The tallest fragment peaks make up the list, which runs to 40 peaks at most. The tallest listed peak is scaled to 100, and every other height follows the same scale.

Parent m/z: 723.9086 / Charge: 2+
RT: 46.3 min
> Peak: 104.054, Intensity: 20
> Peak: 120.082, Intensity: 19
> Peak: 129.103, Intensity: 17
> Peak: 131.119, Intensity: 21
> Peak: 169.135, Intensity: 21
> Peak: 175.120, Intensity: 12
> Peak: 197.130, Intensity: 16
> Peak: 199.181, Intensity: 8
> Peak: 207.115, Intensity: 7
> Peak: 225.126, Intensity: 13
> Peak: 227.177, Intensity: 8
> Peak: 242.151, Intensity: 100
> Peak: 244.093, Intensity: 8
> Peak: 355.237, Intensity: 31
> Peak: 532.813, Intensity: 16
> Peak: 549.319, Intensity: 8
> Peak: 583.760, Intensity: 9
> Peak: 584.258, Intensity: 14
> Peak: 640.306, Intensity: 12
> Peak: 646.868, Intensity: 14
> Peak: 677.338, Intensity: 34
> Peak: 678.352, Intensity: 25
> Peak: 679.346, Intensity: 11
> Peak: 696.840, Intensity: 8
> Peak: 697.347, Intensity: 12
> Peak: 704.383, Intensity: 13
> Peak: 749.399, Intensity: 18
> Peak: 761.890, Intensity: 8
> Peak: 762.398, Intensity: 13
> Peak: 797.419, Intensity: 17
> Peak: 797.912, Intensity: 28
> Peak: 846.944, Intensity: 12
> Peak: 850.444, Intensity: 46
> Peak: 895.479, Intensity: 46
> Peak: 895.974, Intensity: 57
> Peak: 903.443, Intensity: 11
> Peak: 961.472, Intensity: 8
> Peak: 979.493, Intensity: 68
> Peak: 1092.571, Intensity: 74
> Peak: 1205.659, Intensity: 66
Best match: LQILETAENLFR
How sure: 99%
Close rivals: -
PTMs: none | Calculated monoisotopic mass: 1445.7878 Da | Explained intensity: 54% | Bond coverage: 8 of 11 | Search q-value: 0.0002 | From protein: TetR/AcrR family transcriptional regulator (C3Y92_16860, A0A4P6HNJ2) | Observed mass: 1445.803 Da | Residues whose order the peaks leave open: L1-Q2, N9-F11
Peak identities:
  120.082 F immonium
  175.120 y1
  199.181 int IL-CO
  225.126 b2-NH3
  227.177 int IL
  242.151 b2
  244.093 int EN
  355.237 b3
  549.319 y4
  678.352 y5
  749.399 y6
  850.444 y7
  961.472 y8-H2O
  979.493 y8
  1092.571 y9
  1205.659 y10

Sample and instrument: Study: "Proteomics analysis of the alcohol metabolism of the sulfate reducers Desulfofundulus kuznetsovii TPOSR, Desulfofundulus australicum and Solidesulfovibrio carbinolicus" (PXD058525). Experimental condition: material: cells; genotype: wild type; treatment: electron donor: methanol; dose: 20 mM; medium: sulfate basal medium with cobalt and vitamin B12; time: mid-exponential phase. Protease for the digest: trypsin. Fragmentation: HCD; instrument: Orbitrap Exploris 480.